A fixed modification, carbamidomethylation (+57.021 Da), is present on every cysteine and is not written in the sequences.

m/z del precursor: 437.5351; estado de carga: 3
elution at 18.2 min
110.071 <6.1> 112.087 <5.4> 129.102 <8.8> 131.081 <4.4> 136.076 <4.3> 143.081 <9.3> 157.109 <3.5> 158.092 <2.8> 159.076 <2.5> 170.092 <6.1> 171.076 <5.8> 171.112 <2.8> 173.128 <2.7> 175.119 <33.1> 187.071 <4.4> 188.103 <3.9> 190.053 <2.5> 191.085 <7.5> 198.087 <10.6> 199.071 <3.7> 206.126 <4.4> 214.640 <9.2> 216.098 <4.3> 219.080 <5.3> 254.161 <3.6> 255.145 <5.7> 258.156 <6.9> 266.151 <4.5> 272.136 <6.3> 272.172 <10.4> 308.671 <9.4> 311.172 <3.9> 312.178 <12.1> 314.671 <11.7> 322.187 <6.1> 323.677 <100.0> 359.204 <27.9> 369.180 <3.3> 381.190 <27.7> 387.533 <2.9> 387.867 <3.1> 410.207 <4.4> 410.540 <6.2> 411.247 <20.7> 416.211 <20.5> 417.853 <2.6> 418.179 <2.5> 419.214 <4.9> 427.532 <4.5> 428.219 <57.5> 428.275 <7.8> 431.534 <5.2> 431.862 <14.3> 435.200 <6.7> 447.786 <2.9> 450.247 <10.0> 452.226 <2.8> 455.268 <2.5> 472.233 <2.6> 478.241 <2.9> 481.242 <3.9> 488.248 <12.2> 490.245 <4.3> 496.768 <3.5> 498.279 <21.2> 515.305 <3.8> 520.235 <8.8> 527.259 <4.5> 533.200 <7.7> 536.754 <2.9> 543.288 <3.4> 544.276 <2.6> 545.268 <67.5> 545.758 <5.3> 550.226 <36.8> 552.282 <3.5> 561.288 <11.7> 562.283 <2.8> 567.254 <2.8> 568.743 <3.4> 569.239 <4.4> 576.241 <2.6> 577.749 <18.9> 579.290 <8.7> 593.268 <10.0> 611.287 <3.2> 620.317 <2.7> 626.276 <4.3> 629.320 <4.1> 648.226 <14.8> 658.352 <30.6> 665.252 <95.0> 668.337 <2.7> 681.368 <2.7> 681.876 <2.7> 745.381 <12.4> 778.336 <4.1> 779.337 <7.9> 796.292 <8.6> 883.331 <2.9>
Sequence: RDYDDMSPRR
ID confidence: 98%
Other candidates: none
Modifications: none
Chemical formula: C52H83N19O19S
Error: +0.1 ppm
Explained intensity: 50%
Backbone bonds with an ion: 8 of 9
Protein: Heterogeneous nuclear ribonucleoprotein K (HNRNPK, P61978)
Location: 278-287
Organism: Homo sapiens
Order not shown by the fragments: P8-R9
Ions assigned:
112.09 → immonium R-NH3
136.08 → immonium Y
157.11 → y1-H2O
158.09 → y1-NH3
175.12 → y1
191.09 → internal MS-CO
206.13 → y3-NH3^2
214.64 → y3^2
219.08 → internal MS
254.16 → internal PR
258.16 → y4^2
272.14 → b2
314.67 → y5-H2O^2
323.68 → y5^2
381.19 → y6^2
411.25 → y3-NH3
428.28 → y3
431.53 → precursor-H2O^3
431.86 → precursor-NH3^3
435.20 → b3
472.23 → internal MSPR
498.28 → y4-NH3
515.31 → y4
520.24 → y8^2
533.20 → b4-NH3
550.23 → b4
568.74 → b9^2
569.24 → y9-NH3^2
577.75 → y9^2
629.32 → y5-NH3
648.23 → b5-NH3
665.25 → b5
796.29 → b6
883.33 → b7

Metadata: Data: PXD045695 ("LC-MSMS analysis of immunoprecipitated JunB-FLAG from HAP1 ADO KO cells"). The sample analysed here came from Homo sapiens. Enzyme: trypsin. Tandem mass spectra were obtained on Orbitrap Eclipse by means of HCD fragmentation.